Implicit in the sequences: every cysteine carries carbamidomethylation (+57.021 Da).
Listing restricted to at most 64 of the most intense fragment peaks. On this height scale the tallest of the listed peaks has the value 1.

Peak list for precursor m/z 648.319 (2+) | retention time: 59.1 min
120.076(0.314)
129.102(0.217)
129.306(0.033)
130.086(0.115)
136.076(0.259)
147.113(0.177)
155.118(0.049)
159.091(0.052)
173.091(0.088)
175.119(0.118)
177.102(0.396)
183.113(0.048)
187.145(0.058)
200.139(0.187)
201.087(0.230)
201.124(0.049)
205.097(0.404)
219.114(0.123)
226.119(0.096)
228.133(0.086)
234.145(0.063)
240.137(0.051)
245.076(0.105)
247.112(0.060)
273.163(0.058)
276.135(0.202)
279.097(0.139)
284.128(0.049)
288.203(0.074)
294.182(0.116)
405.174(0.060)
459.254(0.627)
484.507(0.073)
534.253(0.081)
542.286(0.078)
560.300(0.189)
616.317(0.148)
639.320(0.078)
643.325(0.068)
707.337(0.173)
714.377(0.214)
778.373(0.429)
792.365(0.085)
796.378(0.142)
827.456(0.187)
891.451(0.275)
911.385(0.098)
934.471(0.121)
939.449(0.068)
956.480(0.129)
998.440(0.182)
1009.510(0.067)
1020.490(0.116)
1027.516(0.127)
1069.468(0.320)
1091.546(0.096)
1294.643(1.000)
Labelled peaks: y1 (147.113), y2 (234.145), y4 (459.254), y5 (560.300), y6 (707.337), y7 (778.373), y8 (891.451), y9 (1020.490), y10 (1091.546), b2 (205.097), b3 (276.135), b4 (405.174), y1-H2O (129.102), y1-NH3 (130.086), y5-H2O (542.286), y7-CH4SO (714.377), y8-CH4SO (827.456), a2 (177.102), precursor-CH4SO++ (616.317), precursor-H2O++ (639.320)
Match: GFAELAM(ox)TPQSK
Estimated probability: 99%
Mods: oxidation on M7
Intensity explained: 46%
Bonds covered: 9 of 11
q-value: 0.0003

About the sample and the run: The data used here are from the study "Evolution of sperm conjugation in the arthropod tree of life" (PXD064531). Recorded for this sample: organism: Cuerna striata; material: spermatostyles (pooled from several males); extract: SDS-PAGE gel slice, in-gel tryptic digest; fraction: gel slice 3. Proteolysis was carried out with trypsin. Instrument: Orbitrap Fusion Lumos.